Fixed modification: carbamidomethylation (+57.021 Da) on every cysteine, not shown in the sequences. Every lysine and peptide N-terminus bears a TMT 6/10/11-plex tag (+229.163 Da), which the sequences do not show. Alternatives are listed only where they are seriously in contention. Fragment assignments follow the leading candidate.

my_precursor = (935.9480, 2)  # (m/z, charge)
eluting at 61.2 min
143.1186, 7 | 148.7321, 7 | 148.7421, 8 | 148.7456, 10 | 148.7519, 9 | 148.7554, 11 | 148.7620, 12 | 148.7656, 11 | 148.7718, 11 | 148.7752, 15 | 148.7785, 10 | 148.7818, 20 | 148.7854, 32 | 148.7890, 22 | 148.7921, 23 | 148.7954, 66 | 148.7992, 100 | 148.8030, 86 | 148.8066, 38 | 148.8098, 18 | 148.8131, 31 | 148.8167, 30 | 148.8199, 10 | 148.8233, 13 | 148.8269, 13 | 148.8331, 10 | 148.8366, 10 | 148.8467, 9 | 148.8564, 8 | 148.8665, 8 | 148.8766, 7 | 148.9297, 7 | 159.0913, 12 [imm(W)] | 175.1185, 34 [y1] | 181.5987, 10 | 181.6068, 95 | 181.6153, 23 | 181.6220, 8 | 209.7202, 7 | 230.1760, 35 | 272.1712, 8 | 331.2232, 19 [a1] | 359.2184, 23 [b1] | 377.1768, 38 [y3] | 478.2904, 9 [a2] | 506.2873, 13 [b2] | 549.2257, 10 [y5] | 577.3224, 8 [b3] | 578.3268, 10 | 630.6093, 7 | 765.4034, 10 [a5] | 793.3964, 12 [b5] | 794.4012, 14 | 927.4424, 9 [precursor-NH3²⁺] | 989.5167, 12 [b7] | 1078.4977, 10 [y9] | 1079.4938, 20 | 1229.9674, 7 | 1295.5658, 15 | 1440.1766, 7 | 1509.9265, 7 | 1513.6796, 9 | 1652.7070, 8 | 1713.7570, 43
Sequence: EFASEPVWFGDSDR, 99%
Modifications: only the fixed ones | Elemental formula: C82[13C]4H120N19[15N]O27 | Calculated monoisotopic mass: 1869.8736 Da | Error: +4.2 ppm | Backbone bonds with an ion: 8 of 13 | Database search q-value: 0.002 | Order taken from the database: S4-E5, P6-V7, W8-F9, G10-D11, S12-D13

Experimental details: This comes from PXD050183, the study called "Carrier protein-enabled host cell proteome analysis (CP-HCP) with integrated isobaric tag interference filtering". This one is from Escherichia coli. The sample: strain: DH5-alpha; material: cell lysate digest; medium: LB broth. Protein digestion was performed with trypsin. Setup: Orbitrap Fusion, HCD.